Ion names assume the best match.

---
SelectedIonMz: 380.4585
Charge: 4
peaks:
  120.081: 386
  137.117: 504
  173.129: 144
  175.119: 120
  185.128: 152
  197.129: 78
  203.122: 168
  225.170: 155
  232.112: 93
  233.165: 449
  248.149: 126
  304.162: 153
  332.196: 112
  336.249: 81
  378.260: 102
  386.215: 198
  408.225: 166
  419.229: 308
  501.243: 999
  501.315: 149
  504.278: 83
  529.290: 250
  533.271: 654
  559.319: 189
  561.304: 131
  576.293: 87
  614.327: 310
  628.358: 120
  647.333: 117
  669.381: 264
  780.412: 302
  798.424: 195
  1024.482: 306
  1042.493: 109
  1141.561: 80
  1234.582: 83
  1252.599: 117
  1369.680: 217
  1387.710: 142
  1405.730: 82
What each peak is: 185.128 y1 +R[Label:13C(6)15N(4)], 332.196 y2 +F, 419.229 y3 +S, 533.271 y4 +N, 669.381 y5 +K[Label:13C(6)15N(2)], 798.424 y6 +E, 1042.493 y8 +ED, 1141.561 y9 +V, 1405.730 y11 +K[Label:13C(6)15N(2)]Q, 378.260 b3 +LK[Label:13C(6)15N(2)]Q, 780.412 y6-H2O, 1024.482 y8-H2O, 1252.599 y10-NH3, 1387.710 y11-H2O, 120.081 immonium F
Proposed peptide: LK[Label:13C(6)15N(2)]QVEDEK[Label:13C(6)15N(2)]NSFR[Label:13C(6)15N(4)] (99%)
Elemental formula: C46[13C]18H105N11[15N]8O22
Calculated mass: 1517.8048 Da
Precursor error: +0.0 ppm
Matched intensity: 39%
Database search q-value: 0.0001
Observed mass: 1517.805 Da
Residues whose order the peaks leave open: K2-Q3, E5-D6

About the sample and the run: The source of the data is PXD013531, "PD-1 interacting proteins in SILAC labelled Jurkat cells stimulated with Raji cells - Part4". The sample was prepared from Homo sapiens. Conditions of this sample: strain: Jurkat T cells with heavy-labelled Raji B cells; material: PD-1-OST affinity-purified complexes from cell lysate; extract: Strep-Tactin affinity purification. Protein cleavage by trypsin. The mass spectrometer used for acquisition was Orbitrap Fusion Lumos. Where isotope peaks gave a fragment's charge, it was converted to its singly charged m/z.